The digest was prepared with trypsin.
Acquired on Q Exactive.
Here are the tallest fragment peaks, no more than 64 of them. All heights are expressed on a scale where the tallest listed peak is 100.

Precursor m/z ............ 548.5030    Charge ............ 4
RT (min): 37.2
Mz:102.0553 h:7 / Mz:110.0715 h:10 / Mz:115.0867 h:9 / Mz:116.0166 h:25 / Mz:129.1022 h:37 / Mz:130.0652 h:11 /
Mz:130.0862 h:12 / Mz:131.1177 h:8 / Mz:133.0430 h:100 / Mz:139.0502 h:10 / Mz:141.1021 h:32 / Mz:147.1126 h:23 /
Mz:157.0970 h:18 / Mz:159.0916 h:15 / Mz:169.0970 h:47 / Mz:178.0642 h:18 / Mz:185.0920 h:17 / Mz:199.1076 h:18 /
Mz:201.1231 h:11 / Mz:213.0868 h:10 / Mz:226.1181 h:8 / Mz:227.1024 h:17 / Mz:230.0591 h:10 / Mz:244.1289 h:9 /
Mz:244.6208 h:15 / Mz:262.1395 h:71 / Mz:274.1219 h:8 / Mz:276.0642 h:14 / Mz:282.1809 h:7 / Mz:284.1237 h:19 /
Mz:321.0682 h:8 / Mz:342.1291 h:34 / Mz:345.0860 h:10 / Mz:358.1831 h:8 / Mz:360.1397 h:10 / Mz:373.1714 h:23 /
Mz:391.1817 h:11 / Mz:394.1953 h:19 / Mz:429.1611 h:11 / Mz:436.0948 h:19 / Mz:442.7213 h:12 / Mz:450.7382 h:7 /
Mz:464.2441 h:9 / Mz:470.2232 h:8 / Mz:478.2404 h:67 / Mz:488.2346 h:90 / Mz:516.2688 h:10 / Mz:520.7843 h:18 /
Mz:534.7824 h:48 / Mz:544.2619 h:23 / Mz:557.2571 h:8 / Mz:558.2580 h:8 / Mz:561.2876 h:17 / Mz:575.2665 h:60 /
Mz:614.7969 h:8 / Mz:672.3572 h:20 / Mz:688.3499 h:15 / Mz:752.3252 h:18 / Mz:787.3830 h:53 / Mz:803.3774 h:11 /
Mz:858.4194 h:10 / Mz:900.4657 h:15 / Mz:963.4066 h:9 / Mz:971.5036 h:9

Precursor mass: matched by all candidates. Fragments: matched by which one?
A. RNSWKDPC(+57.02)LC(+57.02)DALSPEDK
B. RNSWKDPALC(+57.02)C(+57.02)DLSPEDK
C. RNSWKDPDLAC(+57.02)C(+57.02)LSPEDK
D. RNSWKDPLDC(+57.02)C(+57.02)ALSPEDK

B. Ion types: b and y; matched: 14 for A, 19 for B, 14 for C and 14 for D.

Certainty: confident, 99%
Marked peaks: Imm-E at 102.06, y1-H2O at 129.10, y1-NH3 at 130.09, Imm-C(cam) at 133.04, PA-CO internal at 141.10, y1 at 147.11, SP-CO internal at 157.10, Imm-W at 159.09, PA internal at 169.10, SP internal at 185.09, PE-CO internal at 199.11, LS internal at 201.12, DP internal at 213.09, PE internal at 227.10, y2-H2O at 244.13, y4²⁺ at 244.62, y2 at 262.14, LC(+57.02) internal at 274.12, C(+57.02)D internal at 276.06, PAL internal at 282.18, DPA internal at 284.12, C(+57.02)C(+57.02) internal at 321.07, PED internal at 342.13, b3 at 358.18, y3-H2O at 373.17, y3 at 391.18, b6²⁺ at 394.20, SPED internal at 429.16, C(+57.02)C(+57.02)D internal at 436.09, b7²⁺ at 442.72, y4-H2O at 470.22, b8²⁺ at 478.24, y4 at 488.23, a4 at 516.27, b9²⁺ at 534.78, b4 at 544.26, y5-H2O at 557.26, y5 at 575.27, b10²⁺ at 614.80, b5 at 672.36, y6 at 688.35, b12²⁺ at 752.33, b6 at 787.38, y7 at 803.38, y8 at 963.41